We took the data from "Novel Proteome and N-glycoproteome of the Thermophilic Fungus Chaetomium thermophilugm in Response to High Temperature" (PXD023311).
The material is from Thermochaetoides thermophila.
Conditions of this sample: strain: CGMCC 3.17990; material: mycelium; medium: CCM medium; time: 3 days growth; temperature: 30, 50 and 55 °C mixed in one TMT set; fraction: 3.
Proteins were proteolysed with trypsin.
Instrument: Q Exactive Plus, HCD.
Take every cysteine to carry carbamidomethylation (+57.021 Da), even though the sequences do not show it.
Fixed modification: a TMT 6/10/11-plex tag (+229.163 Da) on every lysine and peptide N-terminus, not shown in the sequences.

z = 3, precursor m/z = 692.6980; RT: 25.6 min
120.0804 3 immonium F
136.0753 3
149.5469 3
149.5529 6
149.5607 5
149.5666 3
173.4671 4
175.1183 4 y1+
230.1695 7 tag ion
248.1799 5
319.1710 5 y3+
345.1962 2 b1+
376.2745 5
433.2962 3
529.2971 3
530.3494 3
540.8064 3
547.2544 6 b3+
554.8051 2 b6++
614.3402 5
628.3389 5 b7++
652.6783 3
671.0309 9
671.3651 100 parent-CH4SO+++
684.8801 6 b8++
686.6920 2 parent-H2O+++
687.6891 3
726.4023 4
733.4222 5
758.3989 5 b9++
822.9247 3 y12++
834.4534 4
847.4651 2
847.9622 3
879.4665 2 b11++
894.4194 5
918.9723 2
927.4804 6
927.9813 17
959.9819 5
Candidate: DSDKGFFLM(ox)IEGSR
Confidence: 0.99
Chemical formula: C86[13C]8H148N20[15N]2O28S
Explained intensity: 56%
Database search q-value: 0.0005
Protein: Alkaline phosphatase (CTHT_0027060, G0S6W0)
Location: 889-902
Species: Chaetomium thermophilum
Observed mass: 2075.072 Da
Order taken from the database: K4-F6, I10-E11, G12-S13